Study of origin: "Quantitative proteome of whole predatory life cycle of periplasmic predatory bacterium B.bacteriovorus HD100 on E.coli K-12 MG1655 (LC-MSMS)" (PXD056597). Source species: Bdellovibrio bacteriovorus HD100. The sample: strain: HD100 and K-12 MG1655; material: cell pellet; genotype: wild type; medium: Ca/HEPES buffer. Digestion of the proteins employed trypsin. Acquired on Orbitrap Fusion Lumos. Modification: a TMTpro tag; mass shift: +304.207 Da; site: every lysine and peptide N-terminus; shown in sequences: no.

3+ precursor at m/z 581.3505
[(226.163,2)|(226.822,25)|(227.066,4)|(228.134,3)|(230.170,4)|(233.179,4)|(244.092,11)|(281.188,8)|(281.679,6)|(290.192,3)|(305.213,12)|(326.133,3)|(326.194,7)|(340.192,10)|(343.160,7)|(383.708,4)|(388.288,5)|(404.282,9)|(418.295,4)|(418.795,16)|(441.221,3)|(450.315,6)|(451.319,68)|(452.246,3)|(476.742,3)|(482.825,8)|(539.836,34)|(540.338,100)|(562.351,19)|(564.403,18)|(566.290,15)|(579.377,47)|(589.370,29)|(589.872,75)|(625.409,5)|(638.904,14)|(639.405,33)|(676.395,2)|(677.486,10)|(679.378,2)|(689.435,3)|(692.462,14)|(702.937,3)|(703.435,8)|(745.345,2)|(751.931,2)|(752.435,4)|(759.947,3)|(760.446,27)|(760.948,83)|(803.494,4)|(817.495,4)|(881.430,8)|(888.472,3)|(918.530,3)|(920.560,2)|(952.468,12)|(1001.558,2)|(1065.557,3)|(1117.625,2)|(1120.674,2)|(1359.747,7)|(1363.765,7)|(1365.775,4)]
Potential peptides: {"M[Oxidation]NLSDAILIK": "99%"}
PTMs: oxidation on M1; Molecular formula: C65[13C]14H138N14[15N]4O22S; Monoisotopic mass: 1741.0305 Da; Explained intensity: 19%; Cleavages seen: 8 of 9; Observed mass: 1741.030 Da; Residues the ladder does not order: S4-D5
Ions assigned:
[(226.163,2) (y1++)|(226.822,25) (unassigned)|(227.066,4) (unassigned)|(228.134,3) (unassigned)|(230.170,4) (unassigned)|(233.179,4) (unassigned)|(244.092,11) (unassigned)|(281.188,8) (unassigned)|(281.679,6) (unassigned)|(290.192,3) (unassigned)|(305.213,12) (intact tag)|(326.133,3) (unassigned)|(326.194,7) (unassigned)|(340.192,10) (unassigned)|(343.160,7) (unassigned)|(383.708,4) (unassigned)|(388.288,5) (unassigned)|(404.282,9) (unassigned)|(418.295,4) (unassigned)|(418.795,16) (unassigned)|(441.221,3) (unassigned)|(450.315,6) (unassigned)|(451.319,68) (y1)|(452.246,3) (b1)|(476.742,3) (unassigned)|(482.825,8) (unassigned)|(539.836,34) (unassigned)|(540.338,100) (unassigned)|(562.351,19) (unassigned)|(564.403,18) (y2)|(566.290,15) (b2)|(579.377,47) (unassigned)|(589.370,29) (unassigned)|(589.872,75) (unassigned)|(625.409,5) (unassigned)|(638.904,14) (unassigned)|(639.405,33) (unassigned)|(676.395,2) (unassigned)|(677.486,10) (y3)|(679.378,2) (b3)|(689.435,3) (unassigned)|(692.462,14) (unassigned)|(702.937,3) (unassigned)|(703.435,8) (unassigned)|(745.345,2) (unassigned)|(751.931,2) (unassigned)|(752.435,4) (unassigned)|(759.947,3) (unassigned)|(760.446,27) (unassigned)|(760.948,83) (unassigned)|(803.494,4) (unassigned)|(817.495,4) (unassigned)|(881.430,8) (b5)|(888.472,3) (b6-CH4SO)|(918.530,3) (unassigned)|(920.560,2) (unassigned)|(952.468,12) (b6)|(1001.558,2) (b7-CH4SO)|(1065.557,3) (b7)|(1117.625,2) (unassigned)|(1120.674,2) (unassigned)|(1359.747,7) (unassigned)|(1363.765,7) (unassigned)|(1365.775,4) (unassigned)]